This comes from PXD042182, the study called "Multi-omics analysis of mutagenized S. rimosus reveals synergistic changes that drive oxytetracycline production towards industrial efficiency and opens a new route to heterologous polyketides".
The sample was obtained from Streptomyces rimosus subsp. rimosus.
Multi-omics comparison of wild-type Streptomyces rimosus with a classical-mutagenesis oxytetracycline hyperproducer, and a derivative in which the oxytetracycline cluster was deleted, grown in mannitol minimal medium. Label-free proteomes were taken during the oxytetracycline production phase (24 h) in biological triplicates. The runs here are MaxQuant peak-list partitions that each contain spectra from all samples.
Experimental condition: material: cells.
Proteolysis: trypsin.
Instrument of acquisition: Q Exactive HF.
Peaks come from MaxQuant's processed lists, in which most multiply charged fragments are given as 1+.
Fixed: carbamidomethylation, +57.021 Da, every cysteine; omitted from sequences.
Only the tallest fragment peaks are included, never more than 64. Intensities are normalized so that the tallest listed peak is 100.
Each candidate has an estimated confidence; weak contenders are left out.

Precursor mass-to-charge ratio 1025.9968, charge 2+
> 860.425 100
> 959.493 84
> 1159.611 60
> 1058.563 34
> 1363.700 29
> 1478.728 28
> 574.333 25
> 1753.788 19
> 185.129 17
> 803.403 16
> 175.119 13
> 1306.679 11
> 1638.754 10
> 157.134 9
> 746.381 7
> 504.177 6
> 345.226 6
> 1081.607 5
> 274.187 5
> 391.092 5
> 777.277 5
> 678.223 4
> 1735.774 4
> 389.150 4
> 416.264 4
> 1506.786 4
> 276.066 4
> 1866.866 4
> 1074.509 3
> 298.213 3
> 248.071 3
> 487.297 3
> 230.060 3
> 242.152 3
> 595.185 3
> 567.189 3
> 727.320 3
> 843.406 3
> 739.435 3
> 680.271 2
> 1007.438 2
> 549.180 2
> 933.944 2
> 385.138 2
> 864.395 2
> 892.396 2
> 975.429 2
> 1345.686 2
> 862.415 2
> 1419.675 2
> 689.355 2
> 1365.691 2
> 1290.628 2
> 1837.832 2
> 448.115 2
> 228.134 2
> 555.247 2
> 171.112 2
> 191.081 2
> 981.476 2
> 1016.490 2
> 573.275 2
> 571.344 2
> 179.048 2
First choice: ALLN(deam)CDGFTVVGGGDSAAAVR
Confidence in the match: 99%
PTMs: deamidation on N4; Formula: C86H139N25O31S; Monoisotopic mass: 2049.9790 Da; Intensity explained: 89%; From protein: Phosphoglycerate kinase (pgk, A0ABY3ZB14); Protein positions: 347-367; Protein's organism: Streptomyces rimosus; Neutral mass: 2049.979 Da
Peak labels:
> 860.425 100 "y10"
> 959.493 84 "y11"
> 1159.611 60 "y13"
> 1058.563 34 "y12"
> 1363.700 29 "y15"
> 1478.728 28 "y16"
> 574.333 25 "y6"
> 1753.788 19 "y18"
> 185.129 17 "b2"
> 803.403 16 "y9"
> 175.119 13 "y1"
> 1306.679 11 "y14"
> 1638.754 10 "y17"
> 157.134 9 "a2"
> 746.381 7 "y8"
> 504.177 6 "int(LN(deam)CD)"
> 345.226 6 "y3"
> 1081.607 5 "unassigned"
> 274.187 5 "y2"
> 391.092 5 "int(N(deam)CD)"
> 777.277 5 "unassigned"
> 678.223 4 "unassigned"
> 1735.774 4 "y18-H2O"
> 389.150 4 "int(LN(deam)C)"
> 416.264 4 "y4"
> 1506.786 4 "unassigned"
> 276.066 4 "int(N(deam)C)"
> 1866.866 4 "y19"
> 1074.509 3 "unassigned"
> 298.213 3 "b3"
> 248.071 3 "int(N(deam)C-CO)"
> 487.297 3 "y5"
> 230.060 3 "unassigned"
> 242.152 3 "int(AAV)"
> 595.185 3 "unassigned"
> 567.189 3 "unassigned"
> 727.320 3 "unassigned"
> 843.406 3 "y10-NH3"
> 739.435 3 "unassigned"
> 680.271 2 "unassigned"
> 1007.438 2 "unassigned"
> 549.180 2 "unassigned"
> 933.944 2 "y19++"
> 385.138 2 "unassigned"
> 864.395 2 "a8"
> 892.396 2 "b8"
> 975.429 2 "b9-H2O"
> 1345.686 2 "y15-H2O"
> 862.415 2 "unassigned"
> 1419.675 2 "unassigned"
> 689.355 2 "y7"
> 1365.691 2 "unassigned"
> 1290.628 2 "unassigned"
> 1837.832 2 "unassigned"
> 448.115 2 "int(N(deam)CDG)"
> 228.134 2 "unassigned"
> 555.247 2 "unassigned"
> 171.112 2 "int(AV)"
> 191.081 2 "unassigned"
> 981.476 2 "y20-H2O++"
> 1016.490 2 "unassigned"
> 573.275 2 "b5"
> 571.344 2 "unassigned"
> 179.048 2 "unassigned"